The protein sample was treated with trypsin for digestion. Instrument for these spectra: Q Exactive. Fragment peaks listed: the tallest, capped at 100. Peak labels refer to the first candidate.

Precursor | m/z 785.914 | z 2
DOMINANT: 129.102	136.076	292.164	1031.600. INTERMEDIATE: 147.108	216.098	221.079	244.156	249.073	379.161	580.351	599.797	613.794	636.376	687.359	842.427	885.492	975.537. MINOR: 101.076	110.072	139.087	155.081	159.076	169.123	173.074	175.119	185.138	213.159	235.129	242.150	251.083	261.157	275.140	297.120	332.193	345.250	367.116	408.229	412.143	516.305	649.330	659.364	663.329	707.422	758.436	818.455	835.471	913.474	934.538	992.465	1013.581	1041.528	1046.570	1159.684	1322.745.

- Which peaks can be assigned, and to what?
  y(3): 345.25
y(6): 636.38
y(7): 707.42
y(8): 835.47
y(9): 934.54
y(10): 1031.60
y(10)(2+): 516.31
y(11): 1159.68
y(11)(2+): 580.35
y(12): 1322.75
b(2): 249.07
b(3): 412.14
b(9): 992.47
b(11)(2+): 613.79
b(12)(2+): 663.33
y(1)-H2O: 129.10
y(8)-NH3: 818.46
a(2): 221.08
int. GP: 155.08
int. YK: 292.16
imm. H: 110.07
imm. Y: 136.08

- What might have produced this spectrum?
  1) C[+45.9877]VYKPVQAGPHVVK (prob. 99%)

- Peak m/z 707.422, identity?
  The ion at m/z 707.422 is y(7), corresponding to the last 7 residues (AGPHVVK), charge 1+.

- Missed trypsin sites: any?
  Zero.

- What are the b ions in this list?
  b2, b3, b9, b11 and b12.

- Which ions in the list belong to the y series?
  y3, y6, y7, y8, y9, y10, y11 and y12.